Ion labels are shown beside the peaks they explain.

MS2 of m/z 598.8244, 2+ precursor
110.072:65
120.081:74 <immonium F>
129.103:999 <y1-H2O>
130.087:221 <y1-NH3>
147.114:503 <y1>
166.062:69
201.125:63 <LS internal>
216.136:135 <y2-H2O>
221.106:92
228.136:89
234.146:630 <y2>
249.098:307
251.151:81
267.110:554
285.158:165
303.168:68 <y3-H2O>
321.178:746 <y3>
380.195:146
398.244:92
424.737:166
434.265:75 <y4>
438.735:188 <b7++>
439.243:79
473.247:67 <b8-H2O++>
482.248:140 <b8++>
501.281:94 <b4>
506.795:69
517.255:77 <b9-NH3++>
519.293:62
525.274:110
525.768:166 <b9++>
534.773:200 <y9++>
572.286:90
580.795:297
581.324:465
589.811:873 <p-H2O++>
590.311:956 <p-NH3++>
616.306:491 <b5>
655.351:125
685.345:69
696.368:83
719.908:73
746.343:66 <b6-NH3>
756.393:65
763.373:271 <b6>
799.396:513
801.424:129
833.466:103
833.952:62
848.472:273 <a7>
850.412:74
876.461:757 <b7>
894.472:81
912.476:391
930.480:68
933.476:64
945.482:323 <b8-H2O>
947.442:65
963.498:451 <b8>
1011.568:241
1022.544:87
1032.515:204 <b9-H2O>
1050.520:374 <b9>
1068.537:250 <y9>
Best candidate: KTRDDFLSSK - 90%
Calculated monoisotopic mass: 1195.6197 Da
Cleavages seen: 7 of 9
From protein: Translation initiation factor IF-2 (infB, A0A4P6HNW6)
Location: 365-374
Precursor neutral mass: 1195.634 Da
Residues the ladder does not order: T2-D4

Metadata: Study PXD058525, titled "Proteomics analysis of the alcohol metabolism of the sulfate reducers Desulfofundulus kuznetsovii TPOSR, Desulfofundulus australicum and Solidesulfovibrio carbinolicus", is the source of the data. Peptides were produced with trypsin as the protease. Fragmentation: HCD; instrument: Orbitrap Exploris 480.